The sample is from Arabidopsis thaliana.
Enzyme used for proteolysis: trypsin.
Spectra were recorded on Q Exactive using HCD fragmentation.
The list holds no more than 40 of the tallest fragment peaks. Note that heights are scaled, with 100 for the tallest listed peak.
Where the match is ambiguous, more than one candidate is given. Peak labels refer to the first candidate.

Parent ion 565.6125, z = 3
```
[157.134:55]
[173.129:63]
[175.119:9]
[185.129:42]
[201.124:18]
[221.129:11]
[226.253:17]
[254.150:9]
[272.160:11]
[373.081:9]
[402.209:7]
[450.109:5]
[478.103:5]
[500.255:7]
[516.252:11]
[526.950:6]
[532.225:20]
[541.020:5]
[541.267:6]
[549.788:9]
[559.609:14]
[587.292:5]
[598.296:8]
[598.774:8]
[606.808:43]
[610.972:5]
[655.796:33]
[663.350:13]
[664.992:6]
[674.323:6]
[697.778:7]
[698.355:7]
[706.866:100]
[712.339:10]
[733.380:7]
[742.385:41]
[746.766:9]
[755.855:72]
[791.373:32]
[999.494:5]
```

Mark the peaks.
a(2) 157.134
int SI-28 173.129
y(1) 175.119
b(2) 185.129
int SI 201.124
b(3)-18 254.150
b(3) 272.160
y(8)-98^2 500.255
y(9)-98^2 549.788
parent-18^3 559.609
y(9)^2 598.774
y(10)-98^2 606.808
y(10)^2 655.796
y(11)-98^2 663.350
y(12)-98^2 706.866
y(11)^2 712.339
y(13)-98^2 742.385
y(12)^2 755.855
y(13)^2 791.373
y(8)-98 999.494

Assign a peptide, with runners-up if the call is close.
LASINVENVET[Phospho]NRR
Reliability: secure